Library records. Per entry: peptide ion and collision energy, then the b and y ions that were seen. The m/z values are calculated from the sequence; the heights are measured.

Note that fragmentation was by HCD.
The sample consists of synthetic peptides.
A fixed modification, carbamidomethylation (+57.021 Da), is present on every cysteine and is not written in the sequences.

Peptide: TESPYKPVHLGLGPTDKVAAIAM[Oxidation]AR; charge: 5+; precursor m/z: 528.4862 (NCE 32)
[175.119, 180] y1
[197.099, 19] y3 2+
[231.098, 444] b2
[232.618, 145] y4 2+
[246.156, 274] y2
[289.160, 62] y5 2+
[318.130, 124] b3
[324.679, 15] y6 2+
[393.191, 445] y3
[403.880, 44] b11 3+
[415.182, 20] b4
[420.564, 42] y12 3+
[441.575, 23] b12 3+
[464.229, 1000] y4
[473.779, 26] y9 2+
[477.266, 22] y14 3+
[496.273, 39] y15 3+
[520.264, 257] b9 2+
[531.292, 45] y10 2+
[564.958, 20] b16 3+
[576.806, 61] b10 2+
[577.313, 238] y5
[579.654, 22] y17 3+
[581.816, 67] y11 2+
[605.317, 154] b11 2+
[607.656, 20] b17 3+
[630.342, 107] y12 2+
[640.679, 29] b18 3+
[645.028, 32] y19 3+
[648.350, 253] y6
[658.853, 108] y13 2+
[661.859, 62] b12 2+
[664.358, 115] b19 3+
[687.726, 44] y20 3+
[688.037, 81] b20 3+
[690.370, 168] b13 2+
[715.395, 65] y14 2+
[719.387, 352] y7
[743.906, 111] y15 2+
[789.420, 72] b15 2+
[800.448, 49] y16 2+
[803.442, 20] y23 3+
[818.455, 100] y8
[846.933, 149] b16 2+
[902.462, 57] b8
[910.981, 63] b17 2+
[960.515, 38] b18 2+
[1039.521, 29] b9
[1152.605, 21] b10

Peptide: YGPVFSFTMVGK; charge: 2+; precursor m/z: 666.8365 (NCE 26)
[147.113, 13] y1
[204.134, 135] y2
[221.092, 55] b2
[303.203, 54] y3
[318.145, 71] b3
[417.213, 91] b4
[434.243, 37] y4
[508.268, 6] y9 2+
[535.291, 53] y5
[556.794, 1000] y10 2+
[564.282, 82] b5
[585.305, 138] y11 2+
[651.314, 10] b6
[682.359, 81] y6
[769.391, 348] y7
[798.382, 3] b7
[899.430, 8] b8
[916.460, 708] y8
[1015.528, 106] y9
[1030.470, 10] b9
[1112.581, 76] y10
[1129.539, 22] b10
[1169.602, 88] y11

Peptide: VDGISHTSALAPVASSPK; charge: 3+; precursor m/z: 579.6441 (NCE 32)
[147.113, 196] y1
[215.103, 102] b2
[244.166, 240] y2
[272.124, 19] b3
[331.198, 79] y3
[343.198, 791] y7 2+
[378.716, 65] y8 2+
[418.230, 90] y4
[434.712, 21] b9 2+
[489.267, 444] y5
[491.254, 19] b10 2+
[588.335, 307] y6
[609.299, 69] b6
[676.862, 18] y14 2+
[685.388, 1000] y7
[710.347, 24] b7
[756.425, 162] y8
[761.915, 96] y16 2+
[797.379, 186] b8
[819.428, 149] y17 2+
[868.416, 269] b9
[981.500, 222] b10
[1027.578, 63] y11
[1052.537, 186] b11
[1128.626, 64] y12

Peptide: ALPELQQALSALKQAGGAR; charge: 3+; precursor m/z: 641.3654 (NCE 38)
[175.119, 127] y1
[185.128, 214] b2
[246.156, 11] y2
[282.181, 10] b3
[303.178, 48] y3
[344.198, 122] y7 2+
[360.199, 313] y4
[400.741, 40] y8 2+
[411.224, 47] b4
[431.236, 629] y5
[479.775, 174] y10 2+
[536.317, 134] y11 2+
[559.295, 985] y6
[571.836, 215] y12 2+
[635.865, 240] y13 2+
[652.366, 13] b6
[687.390, 750] y7
[699.894, 177] y14 2+
[756.436, 390] y15 2+
[780.425, 73] b7
[800.474, 405] y8
[820.958, 194] y16 2+
[851.462, 13] b8
[869.484, 183] y17 2+
[871.511, 387] y9
[958.543, 1000] y10
[1051.578, 13] b10
[1071.627, 460] y11
[1142.664, 456] y12
[1270.723, 273] y13
[1398.781, 72] y14
[1511.865, 11] y15

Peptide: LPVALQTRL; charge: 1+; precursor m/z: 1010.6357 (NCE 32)
[381.250, 194] b4
[494.334, 94] b5
[622.392, 74] b6
[723.440, 43] b7
[879.541, 93] b8
[897.552, 1000] y8

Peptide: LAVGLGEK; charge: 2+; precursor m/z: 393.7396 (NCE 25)
[147.113, 845] y1
[185.128, 558] b2
[276.155, 265] y2
[446.261, 369] y4
[503.282, 364] y5
[602.351, 1000] y6
[673.388, 790] y7

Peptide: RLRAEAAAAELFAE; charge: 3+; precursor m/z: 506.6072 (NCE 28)
[148.060, 240] y1
[219.098, 236] y2
[313.690, 4] b5 2+
[366.166, 25] y3
[384.727, 3] b7 2+
[420.246, 10] b8 2+
[455.764, 39] b9 2+
[479.250, 2] y4
[520.286, 460] b10 2+
[576.828, 1000] b11 2+
[650.362, 731] b12 2+
[685.881, 272] b13 2+
[1039.564, 5] b10
[1152.648, 8] b11

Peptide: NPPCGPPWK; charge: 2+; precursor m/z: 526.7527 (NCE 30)
[147.113, 162] y1
[212.103, 157] b2
[309.156, 23] b3
[333.192, 41] y2
[421.205, 629] y7 2+
[430.245, 47] y3
[469.731, 958] y8 2+
[527.298, 336] y4
[584.319, 239] y5
[744.350, 190] y6
[841.403, 1000] y7
[906.393, 20] b8
[938.455, 29] y8

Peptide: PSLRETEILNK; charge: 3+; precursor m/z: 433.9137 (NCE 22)
[147.113, 122] y1
[185.092, 44] b2
[244.166, 31] y4 2+
[261.156, 58] y2
[292.164, 30] b5 2+
[342.687, 19] b6 2+
[374.240, 48] y3
[407.209, 161] b7 2+
[463.751, 150] b8 2+
[487.324, 48] y4
[501.783, 25] y8 2+
[520.293, 96] b9 2+
[558.325, 287] y9 2+
[577.314, 79] b10 2+
[601.841, 1000] y10 2+
[813.410, 59] b7
[926.494, 67] b8
[1039.578, 19] b9

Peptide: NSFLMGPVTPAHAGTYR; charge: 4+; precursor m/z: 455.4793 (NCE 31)
[175.119, 410] y1
[202.082, 294] b2
[349.151, 957] b3
[352.677, 834] y6 2+
[388.196, 259] y7 2+
[390.540, 203] y11 3+
[436.722, 1000] y8 2+
[462.235, 343] b4
[487.246, 741] y9 2+
[496.251, 432] y4
[536.780, 137] y10 2+
[567.289, 908] y5
[585.307, 97] y11 2+
[613.817, 115] y12 2+
[650.297, 112] b6
[679.338, 109] y13 2+
[704.347, 335] y6
[775.385, 406] y7
[872.437, 519] y8
[973.485, 157] y9